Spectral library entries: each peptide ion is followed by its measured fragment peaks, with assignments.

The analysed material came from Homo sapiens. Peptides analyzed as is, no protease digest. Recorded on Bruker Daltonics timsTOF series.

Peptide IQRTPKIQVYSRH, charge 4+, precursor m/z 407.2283
262.145;0.10
348.727;0.06
350.191;0.06
369.188;0.13
398.243;0.09 b3
399.204;0.55 y3
410.261;0.06 b7-H2O^2+
418.239;0.16
425.208;0.28
471.287;0.07
498.171;0.05
499.295;0.18 b4
506.270;0.07 internal-VYSR
518.833;0.14
519.743;0.08
524.275;0.27
530.285;0.07
562.268;1.00 y4
567.329;0.09
579.316;0.10 b5-NH3
587.271;0.09
594.339;0.14
611.355;0.44
613.370;0.20
635.311;0.08
652.336;0.18
659.356;0.06
661.336;0.39 y5
671.323;0.10
677.371;0.05
679.395;0.10
688.383;0.07
692.414;0.09
695.380;0.08
708.441;0.06
722.387;0.17
724.441;0.47 b6
739.426;0.09
757.350;0.09
771.390;0.21 y6-H2O
772.364;0.18 y6-NH3
789.394;0.36 y6
808.488;0.09
813.453;0.13 precursor^2+
818.441;0.05
827.466;0.07
834.480;0.08
835.473;0.24
837.512;0.18 b7
859.448;0.05
902.472;0.14 y7
909.563;0.23
917.510;0.14
920.558;0.13
923.550;0.14
930.510;0.12
933.549;0.09
936.585;0.05
948.556;0.13 b8-NH3
965.591;0.44 b8
981.536;0.13
1085.486;0.09
1110.574;0.15 y9-NH3
1228.698;0.10 y10
Estimated confidence: fairly high, 90%

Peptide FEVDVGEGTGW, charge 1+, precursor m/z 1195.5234
244.093;0.07 internal-GEG
389.118;1.00
402.165;0.05
420.182;0.07 y4
443.205;0.05 internal-EVDV
472.225;0.07
491.210;0.25 b4
495.201;0.05
503.236;0.05
530.219;0.09
534.245;0.05
541.219;0.06
545.255;0.05
548.232;0.05
549.238;0.13
553.106;0.13
559.230;0.04
562.276;0.22 a5
570.229;0.13
573.132;0.05
588.239;0.25 y6-H2O
590.275;0.23 b5
606.247;0.91 y6
611.275;0.07
616.263;0.05
619.310;0.05 a6
629.270;0.13
640.284;0.06
647.308;0.06 b6
649.009;0.05
658.306;0.06
670.036;0.05
674.289;0.04
677.272;0.14
687.304;0.16 y7-H2O
705.309;0.57 y7
709.102;0.04
726.270;0.04
730.331;0.07
734.290;0.08
748.342;0.09 a7
760.367;0.04
776.340;0.59 b7
784.314;0.07
787.353;0.14
802.332;0.12 y8-H2O
805.368;0.08 a8
817.317;0.06
820.336;0.32 y8
833.361;0.22 b8
835.332;0.10
890.396;0.08
901.411;0.06 y9-H2O
906.413;0.05 a9
916.397;0.16 b9-H2O
919.410;0.19 y9
934.410;0.62 b9
955.408;0.05
973.418;0.20 b10-H2O
991.429;0.45 b10
1133.493;0.09
1151.529;0.04
1159.499;0.17
1177.500;0.44 precursor-H2O
Estimated confidence: high, 99%

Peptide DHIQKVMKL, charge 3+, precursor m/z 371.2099
225.093;0.27 a2
235.080;0.29 b2-H2O
253.088;0.79 b2
260.157;0.48
275.147;0.54
284.120;0.35
306.153;0.40
320.162;0.57
343.679;0.47
363.178;0.32
366.164;0.44 b3
373.729;0.63 y6^2+
381.201;0.28
385.214;0.29
390.209;0.83
398.250;0.43
417.230;0.27
422.577;0.32
427.273;0.72
431.189;0.41
434.270;0.30
442.262;0.31
448.225;0.31
466.240;0.87
472.292;0.35 y4-H2O
482.275;0.30
487.276;0.85
490.291;0.87 y4
499.577;0.28
499.770;0.28
506.253;0.29
512.257;0.70
513.244;0.27
516.309;0.66
519.252;0.30
521.316;0.30
531.249;0.50
556.356;0.31
559.290;0.62
562.312;0.30
571.331;0.43
577.308;1.00
583.326;0.35
592.288;0.28
595.314;0.67
604.366;0.33
610.441;0.26
618.390;0.33 y5
620.273;0.32
622.325;0.29 b5
626.289;0.49
644.405;0.27
652.366;0.53
660.358;0.61
667.276;0.34
685.499;0.30
696.422;0.64
704.372;0.38 b6-NH3
711.405;0.36
721.379;0.32 b6
746.446;0.30 y6
747.459;0.56
903.550;0.45
947.544;0.36
Estimated confidence: high, 99%